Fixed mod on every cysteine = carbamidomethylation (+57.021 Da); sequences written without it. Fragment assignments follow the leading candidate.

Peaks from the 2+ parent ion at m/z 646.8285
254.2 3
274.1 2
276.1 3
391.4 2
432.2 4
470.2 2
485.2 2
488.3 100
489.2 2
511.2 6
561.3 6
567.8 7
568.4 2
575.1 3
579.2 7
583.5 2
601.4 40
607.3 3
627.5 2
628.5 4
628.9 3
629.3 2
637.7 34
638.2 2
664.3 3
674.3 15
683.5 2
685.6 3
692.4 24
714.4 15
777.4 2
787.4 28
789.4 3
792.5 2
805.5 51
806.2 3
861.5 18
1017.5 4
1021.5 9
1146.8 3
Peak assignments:
y(2)	276.1
y(4)	488.3
y(5)	601.4
y(6)	714.4
y(7)	861.5
y(8)	1021.5
y(8)^2	511.2
y(9)^2	567.8
b(4)	432.2
b(5)	579.2
b(6)	692.4
b(7)	805.5
b(9)	1017.5
y(4)-18	470.2
b(3)-18	254.2
b(5)-18	561.3
b(6)-18	674.3
b(7)-18	787.4
precursor-18^2	637.7
y(4) M+1	489.2
Interpretation: GTLCFILPDEK
Assignment confidence: firm
Elemental formula: C58H93N13O18S
Precursor error: -4.5 ppm
Matched intensity: 88%
Bond coverage: 7 of 10
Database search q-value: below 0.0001
Protein match: Uncharacterized protein (AB1Y20_015775, A0AB34K162)
Residues: 214-224
Protein's organism: Prymnesium parvum
Observed mass: 1291.642 Da
Order taken from the database: G1-T2, P8-D9, E10-K11

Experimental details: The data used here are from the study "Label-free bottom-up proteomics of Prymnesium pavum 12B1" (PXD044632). The biological material was derived from Prymnesium parvum. The sample: strain: 12B1; material: lyophilized cell pellet; extract: tryptic peptides (urea/SDS lysate). Protease: trypsin. Spectra were acquired by CID fragmentation; the instrument was Orbitrap Fusion. Fragment tolerance: 0.5 m/z.